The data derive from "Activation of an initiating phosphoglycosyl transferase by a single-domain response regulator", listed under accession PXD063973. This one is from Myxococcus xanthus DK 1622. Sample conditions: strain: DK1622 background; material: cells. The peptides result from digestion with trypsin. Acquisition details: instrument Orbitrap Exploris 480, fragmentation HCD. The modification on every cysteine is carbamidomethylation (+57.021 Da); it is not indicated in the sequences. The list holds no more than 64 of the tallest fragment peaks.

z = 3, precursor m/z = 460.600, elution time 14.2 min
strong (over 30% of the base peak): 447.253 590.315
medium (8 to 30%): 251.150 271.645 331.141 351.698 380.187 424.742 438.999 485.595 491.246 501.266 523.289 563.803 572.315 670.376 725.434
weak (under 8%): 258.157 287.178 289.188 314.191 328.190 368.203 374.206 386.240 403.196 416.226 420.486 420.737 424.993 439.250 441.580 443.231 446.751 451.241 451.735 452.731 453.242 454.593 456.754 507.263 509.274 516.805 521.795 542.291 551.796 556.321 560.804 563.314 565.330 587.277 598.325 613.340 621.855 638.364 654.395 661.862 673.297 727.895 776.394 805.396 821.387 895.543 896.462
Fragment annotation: [(654.395, "y6"), (725.434, "y7 +A"), (895.543, "y9 +GL"), (516.805, "y10++ +H"), (565.330, "y11++ +P"), (251.150, "b2 +HL"), (542.291, "b5 +PHG"), (271.645, "b5++"), (328.190, "b6++ +L"), (560.804, "b11++"), (556.321, "y11-H2O++"), (451.735, "b9-H2O++"), (501.266, "b10-H2O++"), (551.796, "b11-H2O++"), (454.593, "prec-H2O+++")]
Peptide matches:
- HLPHGLAGHVTIK (firm, 99%)
Chemical formula: C63H102N20O15
Share of listed intensity explained: 21%
Protein: Serine/threonine protein kinase (MXAN_4479, Q1D3X5)
Measured neutral mass: 1378.778 Da
Stretches of unproven order: H1-L2, G8-T11, I12-K13